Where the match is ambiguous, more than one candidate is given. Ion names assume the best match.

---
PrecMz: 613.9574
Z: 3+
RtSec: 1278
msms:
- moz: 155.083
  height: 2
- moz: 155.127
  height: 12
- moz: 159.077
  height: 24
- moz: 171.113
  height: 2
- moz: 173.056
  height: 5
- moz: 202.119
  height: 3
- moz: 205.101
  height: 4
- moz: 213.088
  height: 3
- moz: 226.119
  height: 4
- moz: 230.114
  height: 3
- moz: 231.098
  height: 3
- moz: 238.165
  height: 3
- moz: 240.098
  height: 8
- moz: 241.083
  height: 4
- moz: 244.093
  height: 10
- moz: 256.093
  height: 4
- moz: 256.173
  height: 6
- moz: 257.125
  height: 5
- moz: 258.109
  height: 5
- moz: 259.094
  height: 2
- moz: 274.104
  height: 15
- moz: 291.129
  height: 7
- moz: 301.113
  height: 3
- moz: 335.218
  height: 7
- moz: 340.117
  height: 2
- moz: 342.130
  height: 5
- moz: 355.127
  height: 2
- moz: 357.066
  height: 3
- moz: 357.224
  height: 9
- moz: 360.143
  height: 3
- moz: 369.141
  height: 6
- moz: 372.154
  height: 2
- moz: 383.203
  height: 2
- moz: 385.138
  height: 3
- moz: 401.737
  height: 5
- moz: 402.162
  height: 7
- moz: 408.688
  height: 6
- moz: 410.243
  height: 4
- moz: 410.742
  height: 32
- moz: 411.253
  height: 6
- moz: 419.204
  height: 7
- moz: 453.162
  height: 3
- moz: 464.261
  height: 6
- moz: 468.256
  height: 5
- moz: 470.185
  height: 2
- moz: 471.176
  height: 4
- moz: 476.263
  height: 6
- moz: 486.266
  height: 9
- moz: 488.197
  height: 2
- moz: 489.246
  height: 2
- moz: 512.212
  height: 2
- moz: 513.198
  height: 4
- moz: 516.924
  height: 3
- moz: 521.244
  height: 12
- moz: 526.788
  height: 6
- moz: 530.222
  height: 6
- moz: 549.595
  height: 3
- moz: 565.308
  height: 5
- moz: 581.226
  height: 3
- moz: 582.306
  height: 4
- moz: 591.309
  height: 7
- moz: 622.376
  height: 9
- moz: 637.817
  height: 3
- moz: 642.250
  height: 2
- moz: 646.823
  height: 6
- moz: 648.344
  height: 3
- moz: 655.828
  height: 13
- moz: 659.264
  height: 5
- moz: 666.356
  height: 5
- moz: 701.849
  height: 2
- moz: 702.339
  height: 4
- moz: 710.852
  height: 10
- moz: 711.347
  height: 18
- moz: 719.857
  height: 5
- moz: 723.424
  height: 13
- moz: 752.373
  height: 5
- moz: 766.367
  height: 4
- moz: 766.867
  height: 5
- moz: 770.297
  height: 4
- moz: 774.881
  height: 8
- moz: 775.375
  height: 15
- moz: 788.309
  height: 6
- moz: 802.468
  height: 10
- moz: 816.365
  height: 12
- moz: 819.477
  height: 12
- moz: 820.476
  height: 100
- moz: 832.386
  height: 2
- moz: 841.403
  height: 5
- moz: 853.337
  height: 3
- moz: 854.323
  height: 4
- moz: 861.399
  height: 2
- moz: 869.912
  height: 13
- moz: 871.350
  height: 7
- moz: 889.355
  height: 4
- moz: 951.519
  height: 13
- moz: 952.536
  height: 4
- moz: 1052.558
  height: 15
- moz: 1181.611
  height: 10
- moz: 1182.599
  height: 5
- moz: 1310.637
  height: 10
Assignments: 155.13 (y1) | 256.17 (y2) | 357.22 (y3) | 486.27 (y4) | 622.38 (y5) | 723.42 (y6) | 820.48 (y7) | 410.74 (y7^2+) | 951.52 (y8) | 476.26 (y8^2+) | 1052.56 (y9) | 526.79 (y9^2+) | 1181.61 (y10) | 591.31 (y10^2+) | 1310.64 (y11) | 655.83 (y11^2+) | 719.86 (y12^2+) | 841.40 (y14^2+) | 869.91 (y15^2+) | 159.08 (b2) | 274.10 (b3) | 402.16 (b4) | 530.22 (b5) | 659.26 (b6) | 788.31 (b7) | 889.36 (b8) | 238.17 (y2-18) | 468.26 (y4-18) | 802.47 (y7-18) | 401.74 (y7-18^2+) | 582.31 (y10-18^2+) | 646.82 (y11-18^2+) | 710.85 (y12-18^2+) | 711.35 (y12-17^2+) | 774.88 (y13-18^2+) | 775.38 (y13-17^2+) | 861.40 (y15-17^2+) | 256.09 (b3-18) | 385.14 (b4-17) | 512.21 (b5-18) | 513.20 (b5-17) | 770.30 (b7-18) | 871.35 (b8-18) | 173.06 (int. GD) | 213.09 (int. ET-18) | 230.11 (int. QE-28) | 231.10 (int. ET) | 240.10 (int. QE-18) | 241.08 (int. EE-18) | 244.09 (int. DQ) | 257.13 (int. QQ) | 258.11 (int. QE) | 259.09 (int. EE) | 301.11 (int. GDQ) | 335.22 (int. PTK[Label:13C(6)15N(2)]) | 342.13 (int. EET-18) | 360.14 (int. EET) | 372.15 (int. DQQ) | 464.26 (int. PTK[Label:13C(6)15N(2)]E) | 488.20 (int. QEET) | 565.31 (int. PTK[Label:13C(6)15N(2)]ET) | 666.36 (int. PTK[Label:13C(6)15N(2)]ETT)
Suggested sequence: TGDQQEETMPTK[Label:13C(6)15N(2)]ETTK[Label:13C(6)15N(2)] (confidence 99%)
PTMs: a heavy SILAC label on K12 and a heavy SILAC label on K16
Monoisotopic mass: 1838.8539 Da
Mass error: -1.9 ppm
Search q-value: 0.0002
Source protein: Mitotic checkpoint serine/threonine-protein kinase BUB1 beta (BUB1B, O60566)
Location: 464-479
Protein's organism: Homo sapiens
Residues whose order the peaks leave open: none

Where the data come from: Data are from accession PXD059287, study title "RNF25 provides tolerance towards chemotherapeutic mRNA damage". Taxonomy: Homo sapiens. The sample: strain: HAP1; material: cells; dose: 5 µM; time: 4 hours; extract: diGly (ubiquitin remnant) peptide enrichment. Proteins were digested with trypsin. Setup: Q Exactive Plus, HCD.